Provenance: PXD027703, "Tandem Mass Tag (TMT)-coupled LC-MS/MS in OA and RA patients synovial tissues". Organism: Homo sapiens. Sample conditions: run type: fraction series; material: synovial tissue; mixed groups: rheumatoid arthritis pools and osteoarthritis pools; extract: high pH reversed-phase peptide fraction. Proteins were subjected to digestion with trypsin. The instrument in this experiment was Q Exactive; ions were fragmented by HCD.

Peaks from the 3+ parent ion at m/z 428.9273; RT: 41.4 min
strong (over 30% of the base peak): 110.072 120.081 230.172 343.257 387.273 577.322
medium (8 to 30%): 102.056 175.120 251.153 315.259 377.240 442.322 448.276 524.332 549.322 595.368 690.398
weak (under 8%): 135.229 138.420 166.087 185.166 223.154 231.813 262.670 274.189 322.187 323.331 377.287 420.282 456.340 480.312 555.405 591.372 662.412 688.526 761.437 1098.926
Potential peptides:
  (+229.16)-FAELAHLVR [almost certain]
PTMs: a TMT 6/10/11-plex tag on the N-terminus
Formula: C57[13C]4H98N15[15N]O14
Calculated monoisotopic mass: 1283.7553 Da
Error: +3.7 ppm
Matched intensity: 81%
Cleavages seen: 8 of 8
From protein: Huntingtin (HTT, P42858)
Observed mass: 1283.760 Da
Fragment annotation: y1 (175.120); y2 (274.189); y3 (387.273); y4 (524.332); y4++ (262.670); y5 (595.368); b1 (377.240); b2 (448.276); b3 (577.322); b4 (690.398); b5 (761.437); a2 (420.282); a3 (549.322); a4 (662.412); internal-HL-CO (223.154); internal-HL (251.153); internal-LAH (322.187); Imm-E (102.056); Imm-H (110.072); Imm-F (120.081); tag ion (230.172)